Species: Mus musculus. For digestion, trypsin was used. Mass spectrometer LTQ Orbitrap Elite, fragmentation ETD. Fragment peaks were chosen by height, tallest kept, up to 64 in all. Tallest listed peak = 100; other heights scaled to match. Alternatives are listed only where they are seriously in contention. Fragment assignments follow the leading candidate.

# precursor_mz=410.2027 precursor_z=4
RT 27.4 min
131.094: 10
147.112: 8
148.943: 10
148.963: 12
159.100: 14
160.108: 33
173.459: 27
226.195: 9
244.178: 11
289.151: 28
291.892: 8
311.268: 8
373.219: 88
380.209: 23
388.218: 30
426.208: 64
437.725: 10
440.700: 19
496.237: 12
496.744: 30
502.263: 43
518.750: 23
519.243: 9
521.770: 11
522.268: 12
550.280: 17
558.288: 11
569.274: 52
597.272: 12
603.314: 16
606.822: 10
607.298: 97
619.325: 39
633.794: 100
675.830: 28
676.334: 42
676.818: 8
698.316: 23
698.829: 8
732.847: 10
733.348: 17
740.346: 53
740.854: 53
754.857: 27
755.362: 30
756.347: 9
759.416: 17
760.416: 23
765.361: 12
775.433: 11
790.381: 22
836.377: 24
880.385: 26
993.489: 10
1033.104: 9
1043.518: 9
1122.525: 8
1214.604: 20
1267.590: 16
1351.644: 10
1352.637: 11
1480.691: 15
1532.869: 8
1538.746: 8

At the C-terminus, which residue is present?
Residue: lysine (K).

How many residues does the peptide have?
The peptide has 15 residues.

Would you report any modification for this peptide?
No, nothing to report.

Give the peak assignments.
147.11 [y(1)]; 619.33 [y(5)]; 775.43 [y(6)]; 131.09 [z(1)]; 244.18 [z(2)]; 373.22 [z(3)]; 502.26 [z(4)]; 603.31 [z(5)]; 759.42 [z(6)]; 380.21 [z(6)++]; 437.73 [z(7)++]; 521.77 [z(9)++]; 550.28 [z(10)++]; 607.30 [z(11)++]; 675.83 [z(12)++]; 740.35 [z(13)++]; 160.11 [c(2)]; 289.15 [c(3)]; 426.21 [c(4)]; 597.27 [c(6)]; 765.36 [c(8)]; 880.39 [c(9)]; 440.70 [c(9)++]; 518.75 [c(10)++]; 569.27 [c(11)++]; 633.79 [c(12)++]; 698.32 [c(13)++]; 754.86 [c(14)++]; 760.42 [z(6)+H]; 1214.60 [z(11)+H]; 159.10 [c(2)-H]; 522.27 [z(9)++ iso1]; 676.33 [z(12)++ iso1]; 740.85 [z(13)++ iso1]; 755.36 [c(14)++ iso1]

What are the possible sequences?
AAEHNGAPDRTEEIK
Probability: 0.99

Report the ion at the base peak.
That's c(12)++ at m/z 633.794, in other words the first 12 residues (AAEHNGAPDRTE), charge 2+.

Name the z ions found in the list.
z1, z2, z3, z4, z5, z6, z7, z9, z10, z11, z12 and z13.